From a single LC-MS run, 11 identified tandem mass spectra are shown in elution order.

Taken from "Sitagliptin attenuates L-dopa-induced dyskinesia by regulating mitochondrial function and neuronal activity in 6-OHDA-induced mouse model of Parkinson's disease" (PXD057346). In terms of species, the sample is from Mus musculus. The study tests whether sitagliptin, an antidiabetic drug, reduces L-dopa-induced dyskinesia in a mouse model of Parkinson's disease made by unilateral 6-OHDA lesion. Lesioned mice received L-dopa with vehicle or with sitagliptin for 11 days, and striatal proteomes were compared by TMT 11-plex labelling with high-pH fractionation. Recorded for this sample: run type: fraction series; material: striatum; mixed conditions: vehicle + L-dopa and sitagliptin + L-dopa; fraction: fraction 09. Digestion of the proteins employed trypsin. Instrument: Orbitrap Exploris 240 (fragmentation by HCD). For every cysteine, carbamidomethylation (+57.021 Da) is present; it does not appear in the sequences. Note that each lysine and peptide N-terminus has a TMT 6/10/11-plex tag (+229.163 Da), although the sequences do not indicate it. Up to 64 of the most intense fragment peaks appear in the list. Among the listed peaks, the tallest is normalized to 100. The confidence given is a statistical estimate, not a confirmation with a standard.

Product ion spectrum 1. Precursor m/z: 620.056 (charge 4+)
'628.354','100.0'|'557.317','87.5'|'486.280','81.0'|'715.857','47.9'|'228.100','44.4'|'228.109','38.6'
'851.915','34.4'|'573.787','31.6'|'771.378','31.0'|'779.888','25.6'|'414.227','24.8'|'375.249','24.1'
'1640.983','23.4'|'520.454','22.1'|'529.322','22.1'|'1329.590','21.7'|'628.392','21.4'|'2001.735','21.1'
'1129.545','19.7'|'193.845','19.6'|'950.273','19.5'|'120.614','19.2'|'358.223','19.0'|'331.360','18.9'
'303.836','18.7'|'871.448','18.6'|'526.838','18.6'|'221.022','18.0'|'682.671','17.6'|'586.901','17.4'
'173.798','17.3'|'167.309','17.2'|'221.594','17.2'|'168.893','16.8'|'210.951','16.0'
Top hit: QQAAM[Oxidation]GSQGNLSAEVEQATRR (fairly confident)
Annotation: b4 (628.35) | b3 (557.32) | b2 (486.28) | y13 2+ (715.86) | y16 2+ (851.92) | y10 2+ (573.79) | y14-NH3 2+ (771.38) | y14 2+ (779.89) | a3 (529.32) | y10-NH3 (1129.55) | b1 (358.22)

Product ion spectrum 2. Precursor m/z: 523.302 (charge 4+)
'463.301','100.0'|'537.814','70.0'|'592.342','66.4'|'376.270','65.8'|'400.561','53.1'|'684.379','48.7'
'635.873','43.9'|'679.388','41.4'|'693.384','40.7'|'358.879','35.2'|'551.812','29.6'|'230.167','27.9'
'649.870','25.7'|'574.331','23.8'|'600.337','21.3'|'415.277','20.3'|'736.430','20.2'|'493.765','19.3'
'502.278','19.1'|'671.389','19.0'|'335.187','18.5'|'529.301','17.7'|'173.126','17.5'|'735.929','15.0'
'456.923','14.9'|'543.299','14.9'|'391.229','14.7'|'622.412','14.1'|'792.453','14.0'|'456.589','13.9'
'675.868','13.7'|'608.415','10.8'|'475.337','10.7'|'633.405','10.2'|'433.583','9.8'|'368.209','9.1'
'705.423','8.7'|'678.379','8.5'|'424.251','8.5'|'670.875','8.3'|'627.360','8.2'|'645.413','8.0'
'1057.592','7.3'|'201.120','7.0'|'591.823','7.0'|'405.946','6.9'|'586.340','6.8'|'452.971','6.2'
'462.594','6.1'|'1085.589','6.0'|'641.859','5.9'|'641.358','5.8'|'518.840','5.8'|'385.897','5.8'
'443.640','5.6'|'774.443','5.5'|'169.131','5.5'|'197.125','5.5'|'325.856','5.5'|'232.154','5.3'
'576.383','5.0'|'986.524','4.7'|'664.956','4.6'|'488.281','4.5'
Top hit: RAERFNVPVSLESK (confident)
Annotation: y2 (463.30) | y3 (592.34) | y1 (376.27) | b8 3+ (400.56) | b10-H2O 2+ (684.38) | b10 2+ (693.38) | b7 2+ (551.81) | whole tag (230.17) | b9 2+ (649.87) | y3-H2O (574.33) | b8 2+ (600.34) | b6-NH3 2+ (493.77) | b6 2+ (502.28) | b6 3+ (335.19) | internal SL-CO (173.13) | b12 3+ (543.30) | y5 (792.45) | b9 3+ (433.58) | b7 3+ (368.21) | y4 (705.42) | internal SL (201.12) | b8-NH3 2+ (591.82) | b3 (586.34) | b10 3+ (462.59) | b7-NH3 (1085.59) | b9-NH3 2+ isotope (641.86) | b9-NH3 2+ (641.36) | y5-H2O (774.44) | internal VP-CO (169.13) | internal VP (197.13) | y2 2+ (232.15) | b6-NH3 (986.52)

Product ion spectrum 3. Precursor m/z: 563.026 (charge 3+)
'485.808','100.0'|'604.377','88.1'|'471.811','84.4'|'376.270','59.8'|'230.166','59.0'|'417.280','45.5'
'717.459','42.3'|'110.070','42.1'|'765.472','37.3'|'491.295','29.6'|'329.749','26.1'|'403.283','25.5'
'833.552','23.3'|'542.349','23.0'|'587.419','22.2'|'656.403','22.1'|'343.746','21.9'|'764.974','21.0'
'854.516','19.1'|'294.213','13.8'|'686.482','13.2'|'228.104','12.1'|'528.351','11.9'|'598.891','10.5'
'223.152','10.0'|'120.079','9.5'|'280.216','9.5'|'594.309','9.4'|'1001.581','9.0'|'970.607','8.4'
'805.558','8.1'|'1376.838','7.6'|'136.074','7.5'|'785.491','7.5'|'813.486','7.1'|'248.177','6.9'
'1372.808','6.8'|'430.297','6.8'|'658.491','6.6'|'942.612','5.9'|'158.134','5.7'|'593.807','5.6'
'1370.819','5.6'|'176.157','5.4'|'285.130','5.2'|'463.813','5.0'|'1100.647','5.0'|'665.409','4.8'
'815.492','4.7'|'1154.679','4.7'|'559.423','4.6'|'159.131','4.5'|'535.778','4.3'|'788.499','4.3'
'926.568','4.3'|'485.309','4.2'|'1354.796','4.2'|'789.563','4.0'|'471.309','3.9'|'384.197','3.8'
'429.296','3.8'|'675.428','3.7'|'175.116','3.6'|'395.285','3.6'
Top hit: KVFHILDK (confident)
Annotation: b4 2+ (485.81) | y3 (604.38) | y1 (376.27) | whole tag (230.17) | b3 2+ (417.28) | y4 (717.46) | imm. H (110.07) | y2 (491.30) | b3 (833.55) | b5 2+ (542.35) | b1 (587.42) | b7 2+ (656.40) | b2 2+ (343.75) | y5 (854.52) | b1 2+ (294.21) | b2 (686.48) | b6 2+ (598.89) | imm. F (120.08) | y6 (1001.58) | b4 (970.61) | a3 (805.56) | a2 (658.49) | a4 (942.61) | internal FH (285.13) | y7 (1100.65) | a1 (559.42) | internal VFH (384.20)

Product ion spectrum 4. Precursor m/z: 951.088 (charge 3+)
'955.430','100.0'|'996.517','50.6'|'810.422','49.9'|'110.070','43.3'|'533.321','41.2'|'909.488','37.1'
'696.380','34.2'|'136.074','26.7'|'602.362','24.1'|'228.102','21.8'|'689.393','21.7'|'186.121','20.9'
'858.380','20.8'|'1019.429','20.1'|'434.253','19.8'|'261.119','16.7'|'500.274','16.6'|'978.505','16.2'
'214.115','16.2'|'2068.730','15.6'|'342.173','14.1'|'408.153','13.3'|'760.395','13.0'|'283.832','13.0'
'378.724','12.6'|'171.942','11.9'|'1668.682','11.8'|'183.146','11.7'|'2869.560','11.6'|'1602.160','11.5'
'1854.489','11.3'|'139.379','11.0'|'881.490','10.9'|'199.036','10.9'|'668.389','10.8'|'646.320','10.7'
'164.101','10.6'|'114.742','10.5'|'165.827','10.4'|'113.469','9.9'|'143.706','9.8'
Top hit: GFVYNVSPYM[Oxidation]EYHPGGEDELM[Oxidation]R (fairly confident)
Annotation: y9-CH4SO (955.43) | b7 (996.52) | b5 (810.42) | imm. H (110.07) | b3 (533.32) | b6 (909.49) | b4 (696.38) | imm. Y (136.07) | y8-CH4SO (858.38) | y9 (1019.43) | b2 (434.25) | y4-CH4SO (500.27) | b7-H2O (978.51) | internal PYM[Oxidation] (408.15) | a6 (881.49) | a4 (668.39)

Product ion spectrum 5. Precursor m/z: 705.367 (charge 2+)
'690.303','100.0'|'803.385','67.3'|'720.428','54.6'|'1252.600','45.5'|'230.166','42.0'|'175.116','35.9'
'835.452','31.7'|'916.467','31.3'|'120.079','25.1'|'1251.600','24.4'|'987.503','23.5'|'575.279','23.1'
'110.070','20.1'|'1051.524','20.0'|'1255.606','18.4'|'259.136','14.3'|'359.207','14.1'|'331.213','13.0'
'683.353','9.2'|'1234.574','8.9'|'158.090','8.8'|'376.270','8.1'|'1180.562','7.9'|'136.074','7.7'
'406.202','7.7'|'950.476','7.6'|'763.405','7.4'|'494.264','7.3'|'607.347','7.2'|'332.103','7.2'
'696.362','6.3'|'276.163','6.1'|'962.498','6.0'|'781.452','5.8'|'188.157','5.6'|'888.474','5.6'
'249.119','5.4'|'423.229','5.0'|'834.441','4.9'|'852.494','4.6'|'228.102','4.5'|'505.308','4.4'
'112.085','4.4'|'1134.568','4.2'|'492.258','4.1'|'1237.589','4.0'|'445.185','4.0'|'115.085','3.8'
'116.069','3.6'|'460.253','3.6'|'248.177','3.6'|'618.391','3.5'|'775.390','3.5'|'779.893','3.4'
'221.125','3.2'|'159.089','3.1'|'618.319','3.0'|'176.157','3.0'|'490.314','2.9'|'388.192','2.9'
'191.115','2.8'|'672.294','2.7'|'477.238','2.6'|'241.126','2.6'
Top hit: ETDDILAFTR (confident)
Annotation: b4 (690.30) | b5 (803.39) | y6 (720.43) | whole tag (230.17) | y1 (175.12) | y7 (835.45) | b6 (916.47) | imm. F (120.08) | b7 (987.50) | b3 (575.28) | y9 (1051.52) | y2-NH3 (259.14) | b1 (359.21) | a1 (331.21) | y1-NH3 (158.09) | y3-NH3 (406.20) | y8 (950.48) | y4 (494.26) | y5 (607.35) | internal TDD (332.10) | prec-H2O 2+ (696.36) | y2 (276.16) | a6 (888.47) | internal FT (249.12) | y3 (423.23) | imm. R-NH3 (112.09) | b8 (1134.57) | internal TDDI (445.19) | b2 (460.25) | a5 (775.39) | internal FT-CO (221.13) | b4-H2O (672.29) | y4-NH3 (477.24)

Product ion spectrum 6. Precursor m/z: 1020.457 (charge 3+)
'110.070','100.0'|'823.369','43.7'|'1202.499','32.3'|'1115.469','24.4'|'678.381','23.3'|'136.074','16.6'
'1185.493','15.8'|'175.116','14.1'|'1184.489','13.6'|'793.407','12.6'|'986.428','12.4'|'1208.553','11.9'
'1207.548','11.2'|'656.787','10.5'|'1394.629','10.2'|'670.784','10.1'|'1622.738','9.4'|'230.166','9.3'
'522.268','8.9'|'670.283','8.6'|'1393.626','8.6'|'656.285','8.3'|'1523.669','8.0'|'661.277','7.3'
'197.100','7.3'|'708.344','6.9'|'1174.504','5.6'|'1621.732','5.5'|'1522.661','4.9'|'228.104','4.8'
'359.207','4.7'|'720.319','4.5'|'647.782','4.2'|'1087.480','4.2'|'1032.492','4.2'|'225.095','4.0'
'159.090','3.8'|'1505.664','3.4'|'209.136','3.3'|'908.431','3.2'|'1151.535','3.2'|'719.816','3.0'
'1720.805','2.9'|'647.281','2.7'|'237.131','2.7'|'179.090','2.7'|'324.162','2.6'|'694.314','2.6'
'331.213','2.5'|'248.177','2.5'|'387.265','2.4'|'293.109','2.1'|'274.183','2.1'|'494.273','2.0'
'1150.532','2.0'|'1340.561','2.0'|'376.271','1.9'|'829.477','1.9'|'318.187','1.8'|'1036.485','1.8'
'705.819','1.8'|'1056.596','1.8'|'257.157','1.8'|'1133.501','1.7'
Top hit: EYWDYESHVVEWGNQDDYQLVR (confident)
Annotation: imm. H (110.07) | b4 (823.37) | b7 (1202.50) | b6 (1115.47) | y5 (678.38) | imm. Y (136.07) | b7-H2O isotope (1185.49) | y1 (175.12) | b7-H2O (1184.49) | y6 (793.41) | b5 (986.43) | y10 isotope (1208.55) | y10 (1207.55) | y11 isotope (1394.63) | b8 2+ isotope (670.78) | y13 isotope (1622.74) | whole tag (230.17) | b2 (522.27) | b8 2+ (670.28) | y11 (1393.63) | y12 isotope (1523.67) | b8-H2O 2+ (661.28) | internal SH-CO (197.10) | b3 (708.34) | a7 (1174.50) | y13 (1621.73) | y12 (1522.66) | b1 (359.21) | b9 2+ isotope (720.32) | a6 (1087.48) | internal SH (225.10) | imm. W (159.09) | internal HV-CO (209.14) | y7 (908.43) | b9 2+ (719.82) | y14 (1720.81) | internal HV (237.13) | internal SHV (324.16) | a1 (331.21) | y3 (387.27) | internal YE (293.11) | y2 (274.18) | a2 (494.27) | y9 (1150.53) | y8 (1036.49) | y2-NH3 (257.16) | y9-NH3 (1133.50)

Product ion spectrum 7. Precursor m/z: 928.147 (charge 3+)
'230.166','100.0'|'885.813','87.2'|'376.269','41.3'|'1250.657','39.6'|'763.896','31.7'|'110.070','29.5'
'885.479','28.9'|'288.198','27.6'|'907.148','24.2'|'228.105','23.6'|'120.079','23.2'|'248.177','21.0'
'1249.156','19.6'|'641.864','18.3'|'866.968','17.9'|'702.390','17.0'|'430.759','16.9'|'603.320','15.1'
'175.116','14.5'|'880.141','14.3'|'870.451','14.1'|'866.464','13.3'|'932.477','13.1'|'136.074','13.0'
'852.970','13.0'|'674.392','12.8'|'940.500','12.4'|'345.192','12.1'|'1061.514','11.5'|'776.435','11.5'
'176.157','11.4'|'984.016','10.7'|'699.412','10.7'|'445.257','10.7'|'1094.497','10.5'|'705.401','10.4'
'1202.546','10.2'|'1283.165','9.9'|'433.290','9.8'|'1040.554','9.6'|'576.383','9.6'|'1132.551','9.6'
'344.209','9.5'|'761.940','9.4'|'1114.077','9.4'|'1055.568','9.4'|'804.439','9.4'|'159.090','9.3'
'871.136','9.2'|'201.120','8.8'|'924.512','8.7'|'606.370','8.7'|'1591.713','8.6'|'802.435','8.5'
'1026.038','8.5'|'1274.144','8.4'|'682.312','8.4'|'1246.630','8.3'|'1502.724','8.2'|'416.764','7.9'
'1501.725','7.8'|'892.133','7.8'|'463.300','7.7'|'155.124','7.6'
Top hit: NTTGVTEEALKEFSM[Oxidation]M[Oxidation]FK (confident)
Annotation: whole tag (230.17) | y1 (376.27) | imm. F (120.08) | b12 2+ isotope (866.97) | b5 (702.39) | b4 (603.32) | b12 2+ (866.46) | b7 (932.48) | a5 (674.39) | b8 (1061.51) | b2 (445.26) | b9 (1132.55) | b1 (344.21) | y3-CH4SO (606.37)

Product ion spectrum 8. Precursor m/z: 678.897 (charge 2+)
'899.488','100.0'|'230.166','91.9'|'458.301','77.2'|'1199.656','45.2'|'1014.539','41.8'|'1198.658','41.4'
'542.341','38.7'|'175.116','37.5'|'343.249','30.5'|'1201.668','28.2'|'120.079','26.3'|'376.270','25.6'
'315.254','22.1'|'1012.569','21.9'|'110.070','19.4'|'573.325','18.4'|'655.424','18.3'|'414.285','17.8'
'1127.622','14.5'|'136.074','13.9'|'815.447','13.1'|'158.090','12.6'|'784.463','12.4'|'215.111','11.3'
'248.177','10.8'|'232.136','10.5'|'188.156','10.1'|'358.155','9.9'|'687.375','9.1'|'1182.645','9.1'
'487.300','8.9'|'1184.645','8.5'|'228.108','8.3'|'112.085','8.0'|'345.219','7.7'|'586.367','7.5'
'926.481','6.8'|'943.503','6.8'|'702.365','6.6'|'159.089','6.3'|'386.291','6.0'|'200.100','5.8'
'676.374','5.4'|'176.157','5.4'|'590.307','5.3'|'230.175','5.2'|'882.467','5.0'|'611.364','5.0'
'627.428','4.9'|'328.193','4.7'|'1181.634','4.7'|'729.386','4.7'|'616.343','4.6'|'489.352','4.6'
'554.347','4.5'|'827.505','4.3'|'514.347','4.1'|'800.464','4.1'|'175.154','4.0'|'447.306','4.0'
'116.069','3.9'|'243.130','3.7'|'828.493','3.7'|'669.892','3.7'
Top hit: LAQLEDLIGR (confident)
Annotation: b6 (899.49) | whole tag (230.17) | y4 (458.30) | y9 (1014.54) | b3 (542.34) | y1 (175.12) | b1 (343.25) | a1 (315.25) | b7 (1012.57) | y5 (573.33) | b4 (655.42) | b2 (414.29) | y7 (815.45) | y1-NH3 (158.09) | b5 (784.46) | y2-NH3 (215.11) | y2 (232.14) | internal LED (358.16) | imm. R-NH3 (112.09) | y3 (345.22) | y8-NH3 (926.48) | y8 (943.50) | y6 (702.37) | a2 (386.29) | internal AQ (200.10) | b6-NH3 (882.47) | a4 (627.43) | y3-NH3 (328.19) | a3 (514.35) | internal LE (243.13) | prec-H2O 2+ (669.89)

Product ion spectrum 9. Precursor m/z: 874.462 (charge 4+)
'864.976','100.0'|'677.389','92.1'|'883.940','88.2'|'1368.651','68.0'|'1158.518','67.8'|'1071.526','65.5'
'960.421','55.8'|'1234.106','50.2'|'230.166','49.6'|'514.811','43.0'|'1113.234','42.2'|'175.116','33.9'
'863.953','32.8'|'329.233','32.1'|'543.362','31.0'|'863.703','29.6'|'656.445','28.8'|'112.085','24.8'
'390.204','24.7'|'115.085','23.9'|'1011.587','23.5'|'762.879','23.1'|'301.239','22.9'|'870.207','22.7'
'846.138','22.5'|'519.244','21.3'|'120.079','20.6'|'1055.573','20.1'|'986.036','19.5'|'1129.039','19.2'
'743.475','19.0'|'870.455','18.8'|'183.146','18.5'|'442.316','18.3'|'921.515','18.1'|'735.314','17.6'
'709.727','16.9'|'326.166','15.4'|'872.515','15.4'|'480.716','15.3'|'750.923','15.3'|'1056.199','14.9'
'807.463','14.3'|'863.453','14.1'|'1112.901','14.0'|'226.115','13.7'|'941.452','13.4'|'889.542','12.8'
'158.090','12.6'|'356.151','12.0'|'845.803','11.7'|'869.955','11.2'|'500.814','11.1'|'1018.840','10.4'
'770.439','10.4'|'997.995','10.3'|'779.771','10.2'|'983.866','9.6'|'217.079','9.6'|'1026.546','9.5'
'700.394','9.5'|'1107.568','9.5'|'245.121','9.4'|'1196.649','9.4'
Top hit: VLTLSERPLDFLDLERPLPTPQSEEQSR (confident)
Annotation: b13 2+ (864.98) | b10 2+ (677.39) | y15 2+ (883.94) | y12 (1368.65) | y10 (1158.52) | y18 2+ (1071.53) | y8 (960.42) | y21 2+ (1234.11) | whole tag (230.17) | b7 2+ (514.81) | y1 (175.12) | b1 (329.23) | b3 (543.36) | b4 (656.45) | imm. R-NH3 (112.09) | y3 (390.20) | b7-NH3 (1011.59) | y13 2+ (762.88) | a1 (301.24) | prec-NH3 4+ (870.21) | b20 3+ isotope (846.14) | y4 (519.24) | imm. F (120.08) | b16-NH3 2+ (1055.57) | b15 2+ (986.04) | y19 2+ (1129.04) | b5 (743.48) | prec-NH3 4+ isotope (870.46) | b2 (442.32) | b14 2+ (921.52) | y6 (735.31) | b16 3+ (709.73) | internal PLD (326.17) | b6 (872.52) | y8 2+ (480.72) | b11 2+ (750.92) | y27 3+ (1056.20) | b12 2+ (807.46) | internal PQ (226.12) | y16 2+ (941.45) | y1-NH3 (158.09) | b20 3+ (845.80) | prec-H2O 4+ (869.96) | y17 2+ (998.00) | b18 3+ (779.77) | internal SE (217.08) | b27 3+ (1107.57) | y2-NH3 (245.12)

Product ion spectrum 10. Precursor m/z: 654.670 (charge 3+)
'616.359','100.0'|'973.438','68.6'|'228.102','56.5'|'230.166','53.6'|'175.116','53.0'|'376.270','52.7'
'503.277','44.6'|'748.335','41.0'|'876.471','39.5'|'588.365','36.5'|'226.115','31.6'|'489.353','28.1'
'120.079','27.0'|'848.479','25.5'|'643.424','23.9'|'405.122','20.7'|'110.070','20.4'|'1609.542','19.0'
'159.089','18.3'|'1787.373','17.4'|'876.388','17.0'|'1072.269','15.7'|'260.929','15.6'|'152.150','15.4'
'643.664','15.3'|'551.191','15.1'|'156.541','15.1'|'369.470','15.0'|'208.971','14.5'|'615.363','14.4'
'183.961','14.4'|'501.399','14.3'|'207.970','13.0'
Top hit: LCLPYIPQLTDEDR (fairly confident)
Annotation: b3 (616.36) | y8 (973.44) | whole tag (230.17) | y1 (175.12) | b2 (503.28) | y6 (748.34) | b5 (876.47) | a3 (588.37) | a5 (848.48) | y7 (876.39)

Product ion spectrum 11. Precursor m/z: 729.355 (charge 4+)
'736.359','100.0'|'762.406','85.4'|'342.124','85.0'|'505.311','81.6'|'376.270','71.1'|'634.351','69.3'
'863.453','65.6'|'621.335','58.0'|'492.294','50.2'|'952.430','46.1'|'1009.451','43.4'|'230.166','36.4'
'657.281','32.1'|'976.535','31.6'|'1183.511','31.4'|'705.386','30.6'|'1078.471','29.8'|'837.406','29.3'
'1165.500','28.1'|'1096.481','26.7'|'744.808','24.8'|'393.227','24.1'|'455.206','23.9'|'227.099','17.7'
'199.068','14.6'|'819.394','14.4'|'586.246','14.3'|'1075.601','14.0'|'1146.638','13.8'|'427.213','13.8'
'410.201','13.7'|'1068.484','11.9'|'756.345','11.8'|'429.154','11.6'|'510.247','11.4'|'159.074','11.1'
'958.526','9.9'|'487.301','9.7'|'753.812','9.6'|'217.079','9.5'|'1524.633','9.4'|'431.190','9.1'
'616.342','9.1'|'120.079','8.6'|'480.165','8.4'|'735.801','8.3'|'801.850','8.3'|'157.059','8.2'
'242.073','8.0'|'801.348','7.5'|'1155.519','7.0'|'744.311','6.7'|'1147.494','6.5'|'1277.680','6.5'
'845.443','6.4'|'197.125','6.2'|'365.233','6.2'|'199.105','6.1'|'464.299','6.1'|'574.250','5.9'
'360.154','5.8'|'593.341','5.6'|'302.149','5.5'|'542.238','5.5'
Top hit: YVEDTDGSSPEDLMAVLTGAEEK (confident)
Annotation: b4 (736.36) | y5 (762.41) | internal PED (342.12) | y2 (505.31) | y1 (376.27) | y3 (634.35) | y6 (863.45) | b3 (621.34) | b2 (492.29) | b6 (952.43) | b7 (1009.45) | whole tag (230.17) | internal PEDLMA (657.28) | y7 (976.54) | b9 (1183.51) | y4 (705.39) | b8-H2O (1078.47) | b5 (837.41) | b9-H2O (1165.50) | b8 (1096.48) | b1 (393.23) | internal PEDL (455.21) | internal PE (227.10) | internal DT-H2O (199.07) | b5-H2O (819.39) | internal PEDLM (586.25) | y8 (1075.60) | y9 (1146.64) | a8 (1068.48) | internal SPED (429.15) | internal TG (159.07) | y7-H2O (958.53) | y2-H2O (487.30) | internal DT (217.08) | b12 (1524.63) | internal DLMA (431.19) | y3-H2O (616.34) | a9 (1155.52) | y10 (1277.68) | y6-H2O (845.44) | a1 (365.23) | internal PE-CO (199.11) | a2 (464.30) | internal DLM (360.15) | a3 (593.34) | internal MAV (302.15)